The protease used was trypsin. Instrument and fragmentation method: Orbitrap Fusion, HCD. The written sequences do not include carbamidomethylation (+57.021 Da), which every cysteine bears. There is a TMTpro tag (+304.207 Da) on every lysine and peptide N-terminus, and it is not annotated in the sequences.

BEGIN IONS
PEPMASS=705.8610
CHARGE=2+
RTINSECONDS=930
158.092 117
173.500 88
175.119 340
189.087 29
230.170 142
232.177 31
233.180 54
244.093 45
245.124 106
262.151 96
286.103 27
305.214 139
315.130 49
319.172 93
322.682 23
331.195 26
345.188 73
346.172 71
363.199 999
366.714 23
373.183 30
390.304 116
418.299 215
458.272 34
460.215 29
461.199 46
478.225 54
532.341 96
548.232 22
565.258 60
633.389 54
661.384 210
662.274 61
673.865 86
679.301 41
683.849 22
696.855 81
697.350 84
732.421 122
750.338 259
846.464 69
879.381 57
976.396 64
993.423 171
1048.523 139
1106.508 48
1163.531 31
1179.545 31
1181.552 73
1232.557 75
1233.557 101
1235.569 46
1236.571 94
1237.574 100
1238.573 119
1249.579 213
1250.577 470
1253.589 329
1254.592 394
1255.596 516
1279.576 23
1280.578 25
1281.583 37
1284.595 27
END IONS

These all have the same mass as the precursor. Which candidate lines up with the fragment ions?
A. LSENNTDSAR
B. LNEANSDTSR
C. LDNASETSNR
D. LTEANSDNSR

LNEANSDTSR, listed as B. The counts of b and y ions that match are 3 for A, 15 for B, 3 for C and 4 for D.

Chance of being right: 99%
Ions assigned: 175.119 y1; 262.151 y2; 363.199 y3; 478.225 y4; 565.258 y5; 679.301 y6; 750.338 y7; 879.381 y8; 993.423 y9; 418.299 b1; 532.341 b2; 661.384 b3; 732.421 b4; 846.464 b5; 1048.523 b7; 158.092 y1-NH3; 245.124 y2-NH3; 345.188 y3-H2O; 346.172 y3-NH3; 460.215 y4-H2O; 461.199 y4-NH3; 548.232 y5-NH3; 662.274 y6-NH3; 976.396 y9-NH3; 390.304 a1; 633.389 a3; 696.855 prec-H2O(2+); 697.350 prec-NH3(2+); 189.087 int(TS); 244.093 int(NE); 315.130 int(NEA); 305.214 cleaved tag